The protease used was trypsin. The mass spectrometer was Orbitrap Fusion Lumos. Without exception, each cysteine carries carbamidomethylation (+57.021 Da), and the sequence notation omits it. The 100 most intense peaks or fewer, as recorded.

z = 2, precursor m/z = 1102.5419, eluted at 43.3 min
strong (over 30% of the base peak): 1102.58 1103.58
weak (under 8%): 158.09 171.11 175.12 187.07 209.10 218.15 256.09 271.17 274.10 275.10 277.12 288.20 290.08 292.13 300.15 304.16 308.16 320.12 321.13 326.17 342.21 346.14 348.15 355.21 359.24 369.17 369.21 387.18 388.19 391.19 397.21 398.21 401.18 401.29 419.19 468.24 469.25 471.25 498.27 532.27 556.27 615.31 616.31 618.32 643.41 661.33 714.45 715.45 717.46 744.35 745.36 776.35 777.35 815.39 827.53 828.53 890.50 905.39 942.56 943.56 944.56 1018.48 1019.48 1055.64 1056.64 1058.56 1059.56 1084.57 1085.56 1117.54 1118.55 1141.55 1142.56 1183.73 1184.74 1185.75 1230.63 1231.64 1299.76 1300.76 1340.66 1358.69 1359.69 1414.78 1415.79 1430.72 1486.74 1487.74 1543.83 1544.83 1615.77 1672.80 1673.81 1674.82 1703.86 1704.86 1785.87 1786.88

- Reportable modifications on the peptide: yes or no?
  Yes. Modification entry: methylation on E18.

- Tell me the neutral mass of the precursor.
  2203.069 Da [(m/z − 1.00728) × 2].

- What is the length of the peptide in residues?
  Residues: 21.

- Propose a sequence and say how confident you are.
  1) DGFVLGEGAGALVLEDYE[+14.0157]HAK, strong, 90%

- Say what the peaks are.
  218.15 -> y2, 292.13 -> a3, 300.15 -> internal LGE, 304.16 -> internal GFV, 320.12 -> b3, 321.13 -> b3 isotope, 355.21 -> y3, 391.19 -> a4, 401.18 -> b4-H2O, 419.19 -> b4, 498.27 -> y4, 532.27 -> b5, 661.33 -> y5, 776.35 -> y6, 777.35 -> y6 isotope, 905.39 -> y7, 1018.48 -> y8, 1019.48 -> y8 isotope, 1117.54 -> y9, 1118.55 -> y9 isotope, 1230.63 -> y10, 1231.64 -> y10 isotope, 1358.69 -> y12, 1359.69 -> y12 isotope, 1486.74 -> y14, 1487.74 -> y14 isotope, 1672.80 -> y16, 1673.81 -> y16 isotope, 1674.82 -> y16 2nd isotope

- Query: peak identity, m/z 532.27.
  Ion: b5. m/z: 532.27. Corresponds to the first 5 residues (DGFVL), charge 1+.

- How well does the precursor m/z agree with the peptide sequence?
  The error is -4.7 ppm relative to the theoretical m/z of 1102.5471.